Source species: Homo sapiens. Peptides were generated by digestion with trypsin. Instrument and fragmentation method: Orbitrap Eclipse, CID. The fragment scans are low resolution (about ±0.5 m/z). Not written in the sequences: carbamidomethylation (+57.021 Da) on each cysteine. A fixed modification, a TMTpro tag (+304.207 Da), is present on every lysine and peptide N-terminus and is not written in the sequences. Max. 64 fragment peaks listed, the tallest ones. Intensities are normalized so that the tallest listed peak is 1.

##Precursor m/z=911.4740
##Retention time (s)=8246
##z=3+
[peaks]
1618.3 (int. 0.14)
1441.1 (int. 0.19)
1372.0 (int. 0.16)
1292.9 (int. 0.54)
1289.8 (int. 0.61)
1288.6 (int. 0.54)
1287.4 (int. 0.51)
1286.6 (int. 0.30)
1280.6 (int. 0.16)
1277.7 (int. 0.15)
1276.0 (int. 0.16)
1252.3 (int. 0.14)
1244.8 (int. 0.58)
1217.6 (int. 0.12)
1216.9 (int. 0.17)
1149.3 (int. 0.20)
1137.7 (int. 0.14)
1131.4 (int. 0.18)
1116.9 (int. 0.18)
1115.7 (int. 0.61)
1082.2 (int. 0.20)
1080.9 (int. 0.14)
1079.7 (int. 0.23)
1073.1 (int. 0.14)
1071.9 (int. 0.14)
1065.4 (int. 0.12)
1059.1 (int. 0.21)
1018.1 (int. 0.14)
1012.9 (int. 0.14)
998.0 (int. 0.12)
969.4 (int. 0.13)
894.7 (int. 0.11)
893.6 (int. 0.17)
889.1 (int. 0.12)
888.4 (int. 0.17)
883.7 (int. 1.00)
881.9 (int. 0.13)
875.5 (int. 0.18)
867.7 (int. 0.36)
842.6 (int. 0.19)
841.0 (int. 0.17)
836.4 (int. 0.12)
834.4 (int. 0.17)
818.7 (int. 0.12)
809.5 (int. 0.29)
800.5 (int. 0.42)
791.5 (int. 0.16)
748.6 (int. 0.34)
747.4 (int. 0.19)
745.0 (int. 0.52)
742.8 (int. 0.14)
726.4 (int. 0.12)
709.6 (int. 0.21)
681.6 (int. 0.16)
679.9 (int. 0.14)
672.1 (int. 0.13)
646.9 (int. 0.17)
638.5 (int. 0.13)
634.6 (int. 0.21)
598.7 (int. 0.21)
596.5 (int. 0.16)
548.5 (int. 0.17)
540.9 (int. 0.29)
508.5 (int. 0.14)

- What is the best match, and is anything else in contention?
  MCISGFDEPVPDLCSLKR (prob. 99%)

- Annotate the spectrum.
  596.5 [b2], 598.7 [y7++], 681.6 [a3], 709.6 [b3], 745.0 [y10++], 883.7 [b13++], 969.4 [y14++], 1012.9 [y15++], 1115.7 [b7], 1116.9 [b7 isotope], 1149.3 [y17++], 1244.8 [b8], 1292.9 [y8]

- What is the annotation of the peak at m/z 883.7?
  The signal at m/z 883.7 is annotated b13++: the first 13 residues (MCISGFDEPVPDL), charge 2+.

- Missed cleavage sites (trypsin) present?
  1: after K17.

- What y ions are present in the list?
  y7, y8, y10, y14, y15 and y17.